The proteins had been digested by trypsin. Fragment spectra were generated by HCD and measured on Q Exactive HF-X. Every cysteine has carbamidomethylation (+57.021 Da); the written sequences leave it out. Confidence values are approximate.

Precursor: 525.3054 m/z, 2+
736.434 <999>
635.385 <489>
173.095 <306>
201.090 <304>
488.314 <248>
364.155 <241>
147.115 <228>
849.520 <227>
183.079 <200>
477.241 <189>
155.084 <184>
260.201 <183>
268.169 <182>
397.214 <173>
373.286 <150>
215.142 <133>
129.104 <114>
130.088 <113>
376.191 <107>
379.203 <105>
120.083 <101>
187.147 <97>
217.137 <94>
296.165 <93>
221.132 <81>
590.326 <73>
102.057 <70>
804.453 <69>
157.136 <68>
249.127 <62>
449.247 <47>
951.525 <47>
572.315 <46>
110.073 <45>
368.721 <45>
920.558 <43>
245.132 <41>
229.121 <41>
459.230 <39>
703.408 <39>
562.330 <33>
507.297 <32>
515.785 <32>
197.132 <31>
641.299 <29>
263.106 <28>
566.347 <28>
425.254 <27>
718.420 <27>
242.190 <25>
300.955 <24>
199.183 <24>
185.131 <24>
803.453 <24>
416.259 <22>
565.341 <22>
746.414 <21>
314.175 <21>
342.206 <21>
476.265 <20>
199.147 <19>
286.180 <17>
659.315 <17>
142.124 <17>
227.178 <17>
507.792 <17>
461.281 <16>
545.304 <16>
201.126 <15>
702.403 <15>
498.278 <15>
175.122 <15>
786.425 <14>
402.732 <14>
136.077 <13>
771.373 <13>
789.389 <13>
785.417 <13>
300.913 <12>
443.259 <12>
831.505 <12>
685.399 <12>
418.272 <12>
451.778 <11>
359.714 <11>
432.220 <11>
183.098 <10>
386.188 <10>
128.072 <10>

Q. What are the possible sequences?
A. EAITFDLLK - 99%

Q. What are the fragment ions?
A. 102.057 a1; 120.083 imm. F; 129.104 y1-H2O; 130.088 y1-NH3; 147.115 y1; 157.136 AI-CO internal; 173.095 a2; 183.079 b2-H2O; 185.131 AI internal; 187.147 IT-CO internal; 197.132 IT-H2O internal; 199.183 LL-CO internal; 201.090 b2; 201.126 DL-CO internal; 215.142 IT internal; 221.132 TF-CO internal; 227.178 LL internal; 229.121 DL internal; 242.190 y2-H2O; 249.127 TF internal; 260.201 y2; 263.106 FD internal; 286.180 a3; 296.165 b3-H2O; 314.175 b3; 342.206 DLL internal; 359.714 y6-H2O++; 364.155 TFD internal; 368.721 y6++; 373.286 y3; 376.191 FDL internal; 397.214 b4-H2O; 416.259 y7-H2O++; 451.778 y8-H2O++; 477.241 ITFD internal; 488.314 y4; 635.385 y5; 659.315 b6-H2O; 718.420 y6-H2O; 736.434 y6; 831.505 y7-H2O; 849.520 y7; 920.558 y8